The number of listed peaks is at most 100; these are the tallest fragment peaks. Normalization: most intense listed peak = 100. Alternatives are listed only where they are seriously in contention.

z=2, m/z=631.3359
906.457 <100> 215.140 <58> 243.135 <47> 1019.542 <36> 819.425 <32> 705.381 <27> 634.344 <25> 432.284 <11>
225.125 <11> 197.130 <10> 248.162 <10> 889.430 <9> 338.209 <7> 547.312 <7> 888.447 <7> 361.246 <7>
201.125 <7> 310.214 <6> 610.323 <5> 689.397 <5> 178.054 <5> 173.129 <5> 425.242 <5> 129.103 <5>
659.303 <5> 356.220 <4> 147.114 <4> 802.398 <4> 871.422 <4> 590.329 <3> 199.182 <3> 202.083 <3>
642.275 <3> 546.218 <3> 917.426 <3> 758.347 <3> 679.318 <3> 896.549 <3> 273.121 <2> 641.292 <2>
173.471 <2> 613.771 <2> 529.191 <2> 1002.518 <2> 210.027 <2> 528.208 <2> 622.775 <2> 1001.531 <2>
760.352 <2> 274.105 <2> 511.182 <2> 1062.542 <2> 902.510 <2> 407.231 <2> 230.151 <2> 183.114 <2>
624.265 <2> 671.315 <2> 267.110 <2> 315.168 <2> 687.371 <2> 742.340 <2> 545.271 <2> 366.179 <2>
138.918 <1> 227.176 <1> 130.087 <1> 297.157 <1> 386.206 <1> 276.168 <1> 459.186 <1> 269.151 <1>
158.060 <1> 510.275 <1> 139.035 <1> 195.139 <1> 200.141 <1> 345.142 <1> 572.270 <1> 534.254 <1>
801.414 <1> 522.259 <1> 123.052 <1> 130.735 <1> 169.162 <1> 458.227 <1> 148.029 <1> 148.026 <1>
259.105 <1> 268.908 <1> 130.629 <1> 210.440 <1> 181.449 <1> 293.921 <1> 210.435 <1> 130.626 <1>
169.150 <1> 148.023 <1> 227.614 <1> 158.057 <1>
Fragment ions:
| m/z | ion |
|---|---|
| 147.114 | y1 +K |
| 248.162 | y2 +T |
| 361.246 | y3 +L |
| 432.284 | y4 +A |
| 547.312 | y5 +D |
| 634.344 | y6 +S |
| 705.381 | y7 +A |
| 819.425 | y8 +N |
| 906.457 | y9 +S |
| 1019.542 | y10 +I |
| 510.275 | y10^2 |
| 243.135 | b2 +EL |
| 356.220 | b3 +I |
| 129.103 | y1-H2O |
| 130.087 | y1-NH3 |
| 230.151 | y2-H2O |
| 687.371 | y7-H2O |
| 801.414 | y8-H2O |
| 802.398 | y8-NH3 |
| 888.447 | y9-H2O |
| 889.430 | y9-NH3 |
| 1001.531 | y10-H2O |
| 1002.518 | y10-NH3 |
| 225.125 | b2-H2O |
| 338.209 | b3-H2O |
| 425.242 | b4-H2O |
| 610.323 | b6-H2O |
| 215.140 | a2 |
| 173.129 | int IS-CO |
| 183.114 | int IS-H2O |
| 199.182 | int LI-CO |
| 201.125 | int IS |
| 202.083 | int SN |
| 227.176 | int LI |
| 273.121 | int SNA |
| 274.105 | int ASD |
| 297.157 | int ISN-H2O |
| 315.168 | int ISN |
| 345.142 | int ASDA |
| 386.206 | int ISNA |
Peptide: ELISNASDALTK [0.99]
Modifications: none | Formula: C53H92N14O21 | Theoretical neutral mass: 1260.6561 Da | Mass error: +0.9 ppm | Matched intensity: 78% | Protein: Chaperone protein HtpG (HtpG, Q1PZN3) | Species: Kuenenia stuttgartiensis | Neutral mass: 1260.657 Da | Stretches of unproven order: E1-L2

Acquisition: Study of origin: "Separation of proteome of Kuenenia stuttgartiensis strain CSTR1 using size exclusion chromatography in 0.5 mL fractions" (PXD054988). Taxonomy: Candidatus Kuenenia stuttgartensis. Conditions of this sample: run type: fraction series; strain: CSTR1; material: cell extract; extract: size exclusion fraction F18 (0.5 mL); fraction: F18. Proteins were proteolysed with trypsin. Fragment spectra were generated by HCD and measured on Orbitrap Fusion.